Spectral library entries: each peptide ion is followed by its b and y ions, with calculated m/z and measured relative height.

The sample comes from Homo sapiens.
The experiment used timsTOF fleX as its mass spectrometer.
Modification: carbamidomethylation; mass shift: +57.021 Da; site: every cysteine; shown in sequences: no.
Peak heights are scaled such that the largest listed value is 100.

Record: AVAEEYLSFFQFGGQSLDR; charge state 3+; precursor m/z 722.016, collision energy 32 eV
242.15 45 b3
290.15 35 y2
371.19 26 b4
403.23 54 y3
440.22 35 y8 2+
490.26 42 y4
500.24 61 b5
504.25 100 y9 2+
577.78 25 y10 2+
618.32 34 y5
651.32 49 y11 2+
663.30 45 b6
675.34 71 y6
694.83 36 y12 2+
732.36 83 y7
751.38 44 y13 2+
776.38 39 b7
832.91 35 y14 2+
863.41 15 b8
879.43 65 y8
961.95 22 y16 2+
997.47 43 y17 2+
1007.49 33 y9
1010.48 41 b9
1154.56 16 y10
1157.55 5 b10
1285.61 13 b11
1301.63 24 y11
1388.66 35 y12

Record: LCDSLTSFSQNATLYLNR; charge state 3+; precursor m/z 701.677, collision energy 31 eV
339.70 74 y5 2+
402.25 100 y3
476.18 39 b4
565.31 23 y4
589.27 32 b5
678.39 29 y5
690.31 30 b6
707.36 20 y12 2+
777.34 25 b7
779.44 31 y6
850.48 25 y7
964.52 29 y8
995.47 7 y17 2+
1092.58 20 y9
1179.61 15 y10

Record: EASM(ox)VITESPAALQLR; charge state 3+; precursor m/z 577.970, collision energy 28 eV
201.09 38 b2
288.20 35 y2
384.74 53 y7 2+
416.26 38 y3
428.26 45 y8 2+
435.15 68 b4
492.78 38 y9 2+
529.35 41 y4
534.22 46 b5
543.30 46 y10 2+
600.38 100 y5
647.31 52 b6
671.42 40 y6
748.35 34 b7
768.47 83 y7
855.50 49 y8
877.40 33 b8
964.43 21 b9
984.55 57 y9
1085.59 34 y10